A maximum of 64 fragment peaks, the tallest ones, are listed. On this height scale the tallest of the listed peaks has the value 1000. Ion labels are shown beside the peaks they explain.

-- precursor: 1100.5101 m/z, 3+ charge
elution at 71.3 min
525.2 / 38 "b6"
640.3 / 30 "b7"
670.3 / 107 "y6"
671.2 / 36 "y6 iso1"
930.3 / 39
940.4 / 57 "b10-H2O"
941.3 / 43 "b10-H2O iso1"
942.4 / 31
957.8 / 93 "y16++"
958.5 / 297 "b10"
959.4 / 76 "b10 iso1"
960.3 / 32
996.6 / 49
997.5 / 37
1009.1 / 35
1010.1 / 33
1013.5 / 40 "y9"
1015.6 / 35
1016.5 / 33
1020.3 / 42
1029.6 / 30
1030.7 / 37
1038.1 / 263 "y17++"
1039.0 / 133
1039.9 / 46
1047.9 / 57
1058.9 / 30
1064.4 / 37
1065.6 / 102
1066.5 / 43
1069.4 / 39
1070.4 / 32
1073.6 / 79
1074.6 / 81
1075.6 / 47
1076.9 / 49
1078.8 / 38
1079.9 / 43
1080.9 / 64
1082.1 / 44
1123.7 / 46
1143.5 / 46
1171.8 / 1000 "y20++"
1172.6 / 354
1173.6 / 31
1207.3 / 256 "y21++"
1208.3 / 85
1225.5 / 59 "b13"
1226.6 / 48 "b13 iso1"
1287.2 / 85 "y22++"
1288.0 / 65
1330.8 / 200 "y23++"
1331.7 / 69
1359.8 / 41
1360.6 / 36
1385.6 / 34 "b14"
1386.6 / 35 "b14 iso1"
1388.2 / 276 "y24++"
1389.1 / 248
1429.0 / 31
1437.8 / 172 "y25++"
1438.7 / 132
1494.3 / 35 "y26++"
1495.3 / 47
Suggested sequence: ALGALVDSC(+57.02)APGLC(+57.02)PDWDSWDASK(+57.02)PVNNAR - 0.30

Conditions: Digestion of the proteins employed trypsin. Fragmentation technique: CID. Fragment tolerance: 0.5 m/z.